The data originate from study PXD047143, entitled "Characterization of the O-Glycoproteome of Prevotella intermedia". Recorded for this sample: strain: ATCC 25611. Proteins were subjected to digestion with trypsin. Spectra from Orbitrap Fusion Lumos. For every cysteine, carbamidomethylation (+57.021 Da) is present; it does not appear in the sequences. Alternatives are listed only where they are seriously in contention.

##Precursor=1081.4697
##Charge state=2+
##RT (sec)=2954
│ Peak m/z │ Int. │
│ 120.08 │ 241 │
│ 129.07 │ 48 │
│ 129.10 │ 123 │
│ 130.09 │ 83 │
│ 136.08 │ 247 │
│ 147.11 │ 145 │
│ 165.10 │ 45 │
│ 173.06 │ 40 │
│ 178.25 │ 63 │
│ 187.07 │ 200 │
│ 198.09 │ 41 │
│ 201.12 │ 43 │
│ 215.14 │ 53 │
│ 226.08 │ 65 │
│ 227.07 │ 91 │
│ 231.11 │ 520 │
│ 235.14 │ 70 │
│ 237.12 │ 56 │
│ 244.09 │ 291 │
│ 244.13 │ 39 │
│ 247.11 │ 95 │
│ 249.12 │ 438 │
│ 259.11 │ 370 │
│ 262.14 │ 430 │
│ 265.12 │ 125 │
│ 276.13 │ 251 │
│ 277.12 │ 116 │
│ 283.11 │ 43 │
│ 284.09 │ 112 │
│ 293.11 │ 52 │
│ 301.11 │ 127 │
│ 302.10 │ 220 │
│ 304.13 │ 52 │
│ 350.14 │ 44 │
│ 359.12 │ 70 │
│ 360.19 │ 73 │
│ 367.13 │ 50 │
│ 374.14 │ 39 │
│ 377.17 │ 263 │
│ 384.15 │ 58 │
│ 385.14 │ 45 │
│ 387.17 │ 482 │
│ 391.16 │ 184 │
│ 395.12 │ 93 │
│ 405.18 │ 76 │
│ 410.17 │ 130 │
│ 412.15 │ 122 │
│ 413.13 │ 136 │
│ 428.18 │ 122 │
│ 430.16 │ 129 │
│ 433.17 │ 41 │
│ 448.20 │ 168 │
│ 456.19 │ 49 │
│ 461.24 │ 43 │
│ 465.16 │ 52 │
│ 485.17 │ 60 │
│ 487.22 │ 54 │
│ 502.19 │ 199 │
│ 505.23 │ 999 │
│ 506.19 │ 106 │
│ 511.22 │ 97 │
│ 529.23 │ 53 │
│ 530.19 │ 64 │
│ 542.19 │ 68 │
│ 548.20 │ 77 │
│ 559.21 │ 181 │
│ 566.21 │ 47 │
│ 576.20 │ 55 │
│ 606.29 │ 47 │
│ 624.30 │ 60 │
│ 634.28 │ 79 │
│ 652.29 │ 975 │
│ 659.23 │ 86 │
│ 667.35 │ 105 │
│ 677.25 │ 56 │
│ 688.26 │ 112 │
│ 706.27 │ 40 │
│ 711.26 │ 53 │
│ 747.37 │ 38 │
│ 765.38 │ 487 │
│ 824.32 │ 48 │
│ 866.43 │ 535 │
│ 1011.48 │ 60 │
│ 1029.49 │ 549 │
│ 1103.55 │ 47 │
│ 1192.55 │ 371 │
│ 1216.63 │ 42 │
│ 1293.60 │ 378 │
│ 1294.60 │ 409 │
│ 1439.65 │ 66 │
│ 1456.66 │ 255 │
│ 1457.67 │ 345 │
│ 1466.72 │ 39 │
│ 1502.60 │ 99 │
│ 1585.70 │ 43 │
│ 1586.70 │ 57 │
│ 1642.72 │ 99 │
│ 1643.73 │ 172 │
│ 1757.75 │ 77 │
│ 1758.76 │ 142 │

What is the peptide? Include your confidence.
{"EFQDGEYTYYTLFGADDK": "confident"}

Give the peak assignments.
ion	m/z
imm F	120.08
int. GA	129.07
y1-H2O	129.10
y1-NH3	130.09
imm Y	136.08
y1	147.11
int. DG	173.06
int. GE	187.07
int. TL	215.14
int. YT-CO	237.12
int. QD	244.09
y2-H2O	244.13
int. YT-H2O	247.11
a2	249.12
b2-H2O	259.11
y2	262.14
int. YT	265.12
int. FQ	276.13
b2	277.12
int. DGE-H2O	284.09
int. EY	293.11
int. QDG	301.11
int. DGE	302.10
int. GEY	350.14
int. GADD	359.12
y3	377.17
b3-H2O	387.17
int. FQD	391.16
b3	405.18
int. YTY-H2O	410.17
int. YTY	428.18
int. QDGE	430.16
y4	448.20
int. DGEY	465.16
y5-H2O	487.22
b4-H2O	502.19
y5	505.23
int. TYYT	529.23
b5-H2O	559.21
y6-H2O	634.28
y6	652.29
b6-H2O	688.26
b6	706.27
y7-H2O	747.37
y7	765.38
y8	866.43
y9-H2O	1011.48
y9	1029.49
y10	1192.55
y11	1293.60
y11 M+1	1294.60
y12	1456.66
y12 M+1	1457.67
y13	1585.70
y13 M+1	1586.70
y14	1642.72
y14 M+1	1643.73
y15	1757.75
y15 M+1	1758.76